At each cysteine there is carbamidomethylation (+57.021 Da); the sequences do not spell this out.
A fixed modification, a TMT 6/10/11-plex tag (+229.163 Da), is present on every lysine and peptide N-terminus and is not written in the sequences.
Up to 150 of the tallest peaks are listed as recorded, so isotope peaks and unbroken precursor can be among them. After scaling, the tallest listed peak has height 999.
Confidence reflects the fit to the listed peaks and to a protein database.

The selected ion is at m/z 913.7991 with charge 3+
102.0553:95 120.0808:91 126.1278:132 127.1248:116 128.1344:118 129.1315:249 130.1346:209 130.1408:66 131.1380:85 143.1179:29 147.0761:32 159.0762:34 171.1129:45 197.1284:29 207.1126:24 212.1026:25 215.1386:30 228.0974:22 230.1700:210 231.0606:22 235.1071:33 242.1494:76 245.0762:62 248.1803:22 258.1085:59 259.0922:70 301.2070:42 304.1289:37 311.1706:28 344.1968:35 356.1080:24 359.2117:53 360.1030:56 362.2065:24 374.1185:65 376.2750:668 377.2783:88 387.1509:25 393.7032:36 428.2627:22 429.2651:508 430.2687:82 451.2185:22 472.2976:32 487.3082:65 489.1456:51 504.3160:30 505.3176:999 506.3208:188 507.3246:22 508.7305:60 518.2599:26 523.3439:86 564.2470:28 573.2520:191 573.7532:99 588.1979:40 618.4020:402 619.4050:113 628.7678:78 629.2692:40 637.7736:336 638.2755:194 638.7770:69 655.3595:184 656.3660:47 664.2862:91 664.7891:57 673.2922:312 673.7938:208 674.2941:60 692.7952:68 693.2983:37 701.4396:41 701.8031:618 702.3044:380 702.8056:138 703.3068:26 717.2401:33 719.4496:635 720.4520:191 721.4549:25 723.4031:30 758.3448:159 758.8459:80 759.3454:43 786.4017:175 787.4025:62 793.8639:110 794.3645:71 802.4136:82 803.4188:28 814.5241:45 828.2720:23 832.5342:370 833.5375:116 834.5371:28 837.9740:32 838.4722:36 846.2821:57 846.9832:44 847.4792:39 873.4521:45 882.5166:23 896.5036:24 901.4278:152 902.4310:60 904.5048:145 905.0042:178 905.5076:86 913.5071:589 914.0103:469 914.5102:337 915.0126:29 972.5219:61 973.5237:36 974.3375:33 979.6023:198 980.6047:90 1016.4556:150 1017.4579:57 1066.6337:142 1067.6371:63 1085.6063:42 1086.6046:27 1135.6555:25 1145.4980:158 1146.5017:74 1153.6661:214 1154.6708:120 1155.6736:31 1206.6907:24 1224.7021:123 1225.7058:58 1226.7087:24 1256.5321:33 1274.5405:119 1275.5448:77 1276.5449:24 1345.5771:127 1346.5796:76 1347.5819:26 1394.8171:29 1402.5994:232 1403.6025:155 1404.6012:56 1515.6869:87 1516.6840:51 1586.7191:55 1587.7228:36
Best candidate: AQPEMDDEEAGLASSFLTLEK (confidence 0.99)
Mods: only the fixed ones; Elemental formula: C113[13C]8H193N25[15N]2O42S; Calculated mass: 2738.3726 Da; Explained intensity: 61%; From protein: maltose alpha-D-glucosyltransferase (treS, A0A6P1ZK20); Measured neutral mass: 2738.375 Da
Ions assigned: y1 = 376.2750, y2 = 505.3176, y3 = 618.4020, y4 = 719.4496, y5 = 832.5342, y6 = 979.6023, y7 = 1066.6337, y8 = 1153.6661, y9 = 1224.7021, y11 = 1394.8171, b1 = 301.2070, b2 = 429.2651, b4 = 655.3595, b5 = 786.4017, b6 = 901.4278, b7 = 1016.4556, b8 = 1145.4980, b9 = 1274.5405, b10 = 1345.5771, b11 = 1402.5994, b12 = 1515.6869, b13 = 1586.7191, y2-H2O = 487.3082, y4-H2O = 701.4396, y5-H2O = 814.5241, y8-H2O = 1135.6555, y9-H2O = 1206.6907, b9-H2O = 1256.5321, internal-GL-CO = 143.1179, internal-AS = 159.0762, internal-GL = 171.1129, internal-LT-H2O = 197.1284, internal-SF-CO = 207.1126, internal-LT = 215.1386, internal-DD = 231.0606, internal-SF = 235.1071, internal-AGL = 242.1494, internal-DE = 245.0762, internal-EAG = 258.1085, internal-EE = 259.0922, internal-FLT-H2O = 344.1968, internal-DEE-H2O = 356.1080, internal-DDE = 360.1030, internal-FLT = 362.2065, internal-DEE = 374.1185, internal-EEAG = 387.1509, internal-DDEE = 489.1456, internal-PEMDD = 588.1979, internal-PEMDDE = 717.2401, imm(E) = 102.0553, imm(F) = 120.0808, intact tag = 230.1700, tag reporter = 126.1278, tag reporter = 127.1248, tag reporter = 128.1344, tag reporter = 129.1315, tag reporter = 130.1346, tag reporter = 130.1408, tag reporter = 131.1380, y1 13C = 377.2783, b2 13C = 430.2687, y2 13C = 506.3208, y2 13C2 = 507.3246, y3 13C = 619.4050, b4 13C = 656.3660, y4 13C = 720.4520, y4 13C2 = 721.4549, b5 13C = 787.4025, y5 13C = 833.5375, y5 13C2 = 834.5371, b6 13C = 902.4310, y6 13C = 980.6047, b7 13C = 1017.4579, y7 13C = 1067.6371, b8 13C = 1146.5017, y8 13C = 1154.6708, y8 13C2 = 1155.6736, y9 13C = 1225.7058, y9 13C2 = 1226.7087, b9 13C = 1275.5448, b9 13C2 = 1276.5449, b10 13C = 1346.5796, b10 13C2 = 1347.5819, b11 13C = 1403.6025, b11 13C2 = 1404.6012, b12 13C = 1516.6840, b13 13C = 1587.7228

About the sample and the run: This sample is of Oceanidesulfovibrio marinus origin. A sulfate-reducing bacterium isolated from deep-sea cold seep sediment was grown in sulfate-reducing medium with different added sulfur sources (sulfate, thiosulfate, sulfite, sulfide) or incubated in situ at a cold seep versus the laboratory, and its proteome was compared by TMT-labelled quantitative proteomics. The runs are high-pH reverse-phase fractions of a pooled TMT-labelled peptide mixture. Sample conditions: run type: fraction series; strain: CS1; material: cells. The peptides result from digestion with trypsin. Mass spectrometer Q Exactive Plus, fragmentation HCD.